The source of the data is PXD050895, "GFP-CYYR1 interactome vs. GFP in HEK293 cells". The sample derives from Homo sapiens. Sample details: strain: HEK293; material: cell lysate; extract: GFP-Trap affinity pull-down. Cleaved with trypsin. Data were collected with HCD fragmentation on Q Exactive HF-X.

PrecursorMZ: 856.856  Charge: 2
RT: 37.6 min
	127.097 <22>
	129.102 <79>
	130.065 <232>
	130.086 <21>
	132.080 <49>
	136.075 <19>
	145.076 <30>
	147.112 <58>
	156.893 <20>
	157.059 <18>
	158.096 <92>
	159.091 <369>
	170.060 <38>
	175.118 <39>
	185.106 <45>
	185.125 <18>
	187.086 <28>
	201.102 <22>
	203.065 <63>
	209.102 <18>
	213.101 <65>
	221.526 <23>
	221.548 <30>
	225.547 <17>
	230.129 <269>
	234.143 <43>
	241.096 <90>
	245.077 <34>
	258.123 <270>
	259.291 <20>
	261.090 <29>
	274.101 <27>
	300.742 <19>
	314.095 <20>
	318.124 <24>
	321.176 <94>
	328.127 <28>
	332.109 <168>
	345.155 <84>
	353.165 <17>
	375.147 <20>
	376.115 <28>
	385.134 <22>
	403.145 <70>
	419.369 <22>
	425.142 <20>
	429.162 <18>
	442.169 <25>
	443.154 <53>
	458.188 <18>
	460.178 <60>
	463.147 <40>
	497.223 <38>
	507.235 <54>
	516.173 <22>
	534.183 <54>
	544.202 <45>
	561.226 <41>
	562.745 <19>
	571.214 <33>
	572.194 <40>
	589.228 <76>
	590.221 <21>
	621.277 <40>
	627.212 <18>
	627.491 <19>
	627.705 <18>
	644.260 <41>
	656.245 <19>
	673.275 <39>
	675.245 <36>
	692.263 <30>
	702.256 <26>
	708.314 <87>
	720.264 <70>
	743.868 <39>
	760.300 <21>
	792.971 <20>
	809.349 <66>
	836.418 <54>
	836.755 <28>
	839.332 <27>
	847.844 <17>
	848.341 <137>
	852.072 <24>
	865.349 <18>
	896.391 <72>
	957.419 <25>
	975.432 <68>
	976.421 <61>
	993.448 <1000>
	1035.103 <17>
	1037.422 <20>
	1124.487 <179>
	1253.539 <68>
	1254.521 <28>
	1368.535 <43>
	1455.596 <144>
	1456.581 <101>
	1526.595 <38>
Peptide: WASDEMPSTSNGESSK
Match probability: 0.99
PTMs: none
Elemental formula: C69H105N19O30S
Theoretical neutral mass: 1711.6995 Da
Source protein: E3 ubiquitin-protein ligase RNF220 (RNF220, Q5VTB9)
Protein positions: 452-467
Organism: Homo sapiens
Residues whose order the peaks leave open: W1-A2, G12-E13
What each peak is: y1-H2O at 129.10, y1-NH3 at 130.09, y1 at 147.11, imm W at 159.09, int(SD) at 203.07, a2 at 230.13, y2 at 234.14, int(DE) at 245.08, b2 at 258.12, int(EM) at 261.09, int(ASD) at 274.10, int(SDE-H2O) at 314.10, y3 at 321.18, int(SDE) at 332.11, b3 at 345.16, int(DEM) at 376.12, int(ASDE) at 403.15, b4-H2O at 442.17, b4 at 460.18, int(SDEM) at 463.15, y10 2+ at 497.22, y5 at 507.24, a5 at 561.23, y11 2+ at 562.75, b5-H2O at 571.21, b5 at 589.23, y6 at 621.28, b6-H2O at 702.26, y7 at 708.31, b6 at 720.26, y8 at 809.35, precursor-H2O 2+ at 847.84, precursor-NH3 2+ at 848.34, y9 at 896.39, y10-H2O at 975.43, y10-NH3 at 976.42, y10 at 993.45, y11 at 1124.49, y12 at 1253.54, y13 at 1368.54, y14 at 1455.60